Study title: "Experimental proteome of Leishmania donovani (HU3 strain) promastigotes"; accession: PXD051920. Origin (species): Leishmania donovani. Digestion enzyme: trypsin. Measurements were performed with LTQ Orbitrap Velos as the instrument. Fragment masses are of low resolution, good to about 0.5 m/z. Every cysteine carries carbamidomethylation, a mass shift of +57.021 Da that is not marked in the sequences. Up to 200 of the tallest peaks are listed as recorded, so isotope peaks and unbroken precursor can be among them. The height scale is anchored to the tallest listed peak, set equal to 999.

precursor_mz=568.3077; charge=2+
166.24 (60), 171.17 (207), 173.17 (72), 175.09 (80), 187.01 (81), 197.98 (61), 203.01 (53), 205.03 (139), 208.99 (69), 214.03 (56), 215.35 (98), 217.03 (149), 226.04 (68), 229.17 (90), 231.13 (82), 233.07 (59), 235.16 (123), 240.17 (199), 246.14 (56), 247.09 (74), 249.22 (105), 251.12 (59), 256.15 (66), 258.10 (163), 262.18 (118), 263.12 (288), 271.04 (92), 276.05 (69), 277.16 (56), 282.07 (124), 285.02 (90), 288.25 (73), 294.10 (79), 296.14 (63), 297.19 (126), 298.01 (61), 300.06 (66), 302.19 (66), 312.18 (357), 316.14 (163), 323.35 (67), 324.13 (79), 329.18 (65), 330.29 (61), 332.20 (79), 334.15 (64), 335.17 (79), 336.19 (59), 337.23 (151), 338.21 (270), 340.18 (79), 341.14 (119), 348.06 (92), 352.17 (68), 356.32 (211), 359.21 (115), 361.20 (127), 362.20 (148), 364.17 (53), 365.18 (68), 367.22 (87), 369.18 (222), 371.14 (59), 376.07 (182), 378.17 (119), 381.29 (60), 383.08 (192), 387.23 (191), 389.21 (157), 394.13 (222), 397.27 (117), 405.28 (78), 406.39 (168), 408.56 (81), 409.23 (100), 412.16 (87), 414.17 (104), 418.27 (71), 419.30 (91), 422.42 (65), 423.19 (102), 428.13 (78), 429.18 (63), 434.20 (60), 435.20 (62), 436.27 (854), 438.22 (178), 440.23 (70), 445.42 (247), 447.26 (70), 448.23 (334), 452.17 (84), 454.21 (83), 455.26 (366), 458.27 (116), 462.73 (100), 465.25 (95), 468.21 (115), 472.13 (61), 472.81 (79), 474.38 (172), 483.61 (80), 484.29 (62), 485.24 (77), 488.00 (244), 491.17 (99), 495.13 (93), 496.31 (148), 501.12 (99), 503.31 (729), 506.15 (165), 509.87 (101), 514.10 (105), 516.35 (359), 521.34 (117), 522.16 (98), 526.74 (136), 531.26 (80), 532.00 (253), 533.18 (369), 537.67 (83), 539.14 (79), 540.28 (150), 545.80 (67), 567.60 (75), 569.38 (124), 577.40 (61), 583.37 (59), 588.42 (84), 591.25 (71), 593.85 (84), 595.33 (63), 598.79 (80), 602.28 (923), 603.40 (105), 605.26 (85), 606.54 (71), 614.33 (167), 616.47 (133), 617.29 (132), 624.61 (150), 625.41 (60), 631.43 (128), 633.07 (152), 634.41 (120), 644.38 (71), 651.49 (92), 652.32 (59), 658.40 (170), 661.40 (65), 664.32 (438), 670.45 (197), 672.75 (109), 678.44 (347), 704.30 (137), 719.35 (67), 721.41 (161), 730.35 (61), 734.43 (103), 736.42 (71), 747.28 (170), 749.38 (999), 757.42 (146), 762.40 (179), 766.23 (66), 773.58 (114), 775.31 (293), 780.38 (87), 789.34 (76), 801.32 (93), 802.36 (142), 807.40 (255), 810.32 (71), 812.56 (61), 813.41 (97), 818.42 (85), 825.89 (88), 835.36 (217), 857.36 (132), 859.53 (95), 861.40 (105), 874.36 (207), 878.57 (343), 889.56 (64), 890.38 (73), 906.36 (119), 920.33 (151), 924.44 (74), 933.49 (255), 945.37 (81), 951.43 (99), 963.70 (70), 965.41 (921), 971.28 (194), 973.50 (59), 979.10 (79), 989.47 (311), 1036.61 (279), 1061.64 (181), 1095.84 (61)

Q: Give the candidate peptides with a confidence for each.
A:
1. VASEFVEQVK, probability 99%

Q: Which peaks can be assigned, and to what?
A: 171.17 b2 | 240.17 b3-H2O | 246.14 y2 | 258.10 b3 | 359.21 a4 | 369.18 b4-H2O | 387.23 b4 | 485.24 y4-H2O | 503.31 y4 | 602.28 y5 | 603.40 y5 iso1 | 749.38 y6 | 762.40 b7 | 878.57 y7 | 890.38 b8 | 965.41 y8 | 989.47 b9 | 1036.61 y9